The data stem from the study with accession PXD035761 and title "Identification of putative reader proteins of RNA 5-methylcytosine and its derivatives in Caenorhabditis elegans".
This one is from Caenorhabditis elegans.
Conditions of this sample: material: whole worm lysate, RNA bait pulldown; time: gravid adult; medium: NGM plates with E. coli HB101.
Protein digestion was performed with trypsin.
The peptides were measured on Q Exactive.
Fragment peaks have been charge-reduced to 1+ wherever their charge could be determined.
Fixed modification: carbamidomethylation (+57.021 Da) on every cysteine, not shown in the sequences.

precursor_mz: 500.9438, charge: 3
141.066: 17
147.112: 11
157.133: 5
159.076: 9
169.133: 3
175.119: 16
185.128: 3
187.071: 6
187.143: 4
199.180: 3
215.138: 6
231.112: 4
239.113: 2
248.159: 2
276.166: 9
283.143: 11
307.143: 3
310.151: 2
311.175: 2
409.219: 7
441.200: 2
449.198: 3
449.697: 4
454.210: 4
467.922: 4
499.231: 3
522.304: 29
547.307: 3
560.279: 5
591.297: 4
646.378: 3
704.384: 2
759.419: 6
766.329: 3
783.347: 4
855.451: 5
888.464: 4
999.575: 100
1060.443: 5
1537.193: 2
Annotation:
147.11	y1
855.45	b7
467.92	y12(3+)
646.38	y6
547.31	y5
248.16	y2
311.18	b5(2+)
Best candidate: VHRVEAYVEGLTK
Estimated confidence: good
Modified residues: none | Molecular formula: C67H109N19O20 | Calculated mass: 1499.8096 Da | Precursor mass error: -0.0 ppm | Share of listed intensity explained: 10% | Protein's organism: Caenorhabditis elegans | Neutral mass: 1499.810 Da | Residues the ladder does not order: H2-E5, A6-Y7, E9-L11